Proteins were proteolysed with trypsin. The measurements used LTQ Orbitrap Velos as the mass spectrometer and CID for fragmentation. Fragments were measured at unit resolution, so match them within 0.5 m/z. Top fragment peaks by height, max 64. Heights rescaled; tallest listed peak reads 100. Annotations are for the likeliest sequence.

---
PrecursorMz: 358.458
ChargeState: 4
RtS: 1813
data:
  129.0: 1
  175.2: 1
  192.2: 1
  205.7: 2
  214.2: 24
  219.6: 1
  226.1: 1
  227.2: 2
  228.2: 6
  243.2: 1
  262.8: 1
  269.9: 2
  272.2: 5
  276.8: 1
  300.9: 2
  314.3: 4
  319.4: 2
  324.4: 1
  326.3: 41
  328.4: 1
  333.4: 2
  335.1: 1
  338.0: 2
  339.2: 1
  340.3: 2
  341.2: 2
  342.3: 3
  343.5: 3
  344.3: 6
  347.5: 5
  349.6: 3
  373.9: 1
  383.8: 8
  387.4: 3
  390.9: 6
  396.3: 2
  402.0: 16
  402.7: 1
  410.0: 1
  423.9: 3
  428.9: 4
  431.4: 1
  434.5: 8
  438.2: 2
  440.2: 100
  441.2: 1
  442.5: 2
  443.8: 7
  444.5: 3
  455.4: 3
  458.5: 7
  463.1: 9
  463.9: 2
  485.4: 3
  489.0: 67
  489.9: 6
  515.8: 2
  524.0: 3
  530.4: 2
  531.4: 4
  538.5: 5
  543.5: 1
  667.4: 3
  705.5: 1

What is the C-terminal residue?
Arginine (R).

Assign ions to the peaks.
- 272.2: y2
- 383.8: y6²⁺
- 489.0: y8²⁺
- 402.0: y10³⁺
- 455.4: b4
- 390.9: b7²⁺
- 326.3: y8³⁺ or y5²⁺
- 440.2: y7²⁺ or y11³⁺

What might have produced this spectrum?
{"INKVPLDIHEPR": "99%"}

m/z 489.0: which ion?
At m/z 489.0 the ion is y8²⁺, which denotes the last 8 residues (PLDIHEPR), charge 2+.